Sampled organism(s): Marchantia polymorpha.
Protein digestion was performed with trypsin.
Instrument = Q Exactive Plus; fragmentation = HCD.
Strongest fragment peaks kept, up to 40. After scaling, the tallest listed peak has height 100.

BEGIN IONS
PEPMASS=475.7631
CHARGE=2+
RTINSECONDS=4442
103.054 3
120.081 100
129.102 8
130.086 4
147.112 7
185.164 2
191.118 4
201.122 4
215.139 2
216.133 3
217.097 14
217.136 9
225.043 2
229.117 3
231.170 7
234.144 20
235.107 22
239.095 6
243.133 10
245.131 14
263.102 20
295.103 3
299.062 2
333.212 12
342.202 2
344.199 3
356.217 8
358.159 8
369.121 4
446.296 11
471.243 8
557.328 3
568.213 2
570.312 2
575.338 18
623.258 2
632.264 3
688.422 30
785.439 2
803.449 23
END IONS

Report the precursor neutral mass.
Mass (neutral) 949.512 Da, computed as (m/z − 1.00728) × 2.

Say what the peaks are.
147.112,y1+
234.144,y2+
333.212,y3+
446.296,y4+
575.338,y5+
688.422,y6+
803.449,y7+
263.102,b2+
129.102,y1-H2O+
130.086,y1-NH3+
216.133,y2-H2O+
215.139,y4-NH3++
557.328,y5-H2O+
785.439,y7-H2O+
235.107,a2+
201.122,internal-DI-CO
229.117,internal-DI
243.133,internal-IE
342.202,internal-ELV
356.217,internal-IEL
358.159,internal-DIE
471.243,internal-DIEL
120.081,imm. F

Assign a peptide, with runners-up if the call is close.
{"FDIELVSK": "99%"}

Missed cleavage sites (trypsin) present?
No.

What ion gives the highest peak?
The ion at m/z 120.081 is imm. F, corresponding to the immonium ion of phenylalanine.

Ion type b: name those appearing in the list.
b2.

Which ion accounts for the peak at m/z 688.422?
The peak at m/z 688.422 comes from y6+, that is, the last 6 residues (IELVSK), charge 1+.